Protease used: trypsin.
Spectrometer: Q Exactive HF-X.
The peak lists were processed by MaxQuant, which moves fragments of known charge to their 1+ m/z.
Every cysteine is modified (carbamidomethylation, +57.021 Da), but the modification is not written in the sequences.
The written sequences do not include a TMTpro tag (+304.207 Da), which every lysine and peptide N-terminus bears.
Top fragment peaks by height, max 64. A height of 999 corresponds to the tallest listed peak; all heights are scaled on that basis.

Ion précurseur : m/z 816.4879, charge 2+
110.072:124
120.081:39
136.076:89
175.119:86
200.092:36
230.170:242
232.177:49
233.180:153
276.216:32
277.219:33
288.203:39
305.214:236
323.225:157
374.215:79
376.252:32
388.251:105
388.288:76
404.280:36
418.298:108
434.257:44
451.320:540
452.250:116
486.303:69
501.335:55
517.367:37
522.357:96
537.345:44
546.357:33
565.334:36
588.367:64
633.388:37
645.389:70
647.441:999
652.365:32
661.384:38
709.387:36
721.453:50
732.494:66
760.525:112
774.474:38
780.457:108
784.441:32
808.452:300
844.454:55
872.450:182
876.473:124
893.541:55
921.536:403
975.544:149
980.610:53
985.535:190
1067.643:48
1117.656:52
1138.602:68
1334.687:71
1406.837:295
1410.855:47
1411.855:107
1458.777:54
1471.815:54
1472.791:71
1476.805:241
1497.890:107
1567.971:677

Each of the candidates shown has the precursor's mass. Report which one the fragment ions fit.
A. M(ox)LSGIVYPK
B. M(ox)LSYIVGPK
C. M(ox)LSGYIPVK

C; M(ox)LSGYIPVK. Matched ions (b and y): 8 for A, 6 for B and 11 for C.

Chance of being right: 90%
Not ruled out: M(ox)ISGYIPVK, probability 10%
Matched peaks, assuming the first: 136.076 (imm Y); 305.214 (intact tag); 451.320 (y1); 452.250 (b1); 501.335 (b2-CH4SO); 537.345 (a2); 565.334 (b2); 588.367 (b3-CH4SO); 645.389 (b4-CH4SO); 647.441 (y3); 652.365 (b3); 709.387 (b4); 760.525 (y4); 808.452 (b5-CH4SO); 844.454 (a5); 872.450 (b5); 921.536 (b6-CH4SO); 980.610 (y6); 985.535 (b6); 1067.643 (y7); 1117.656 (b8-CH4SO)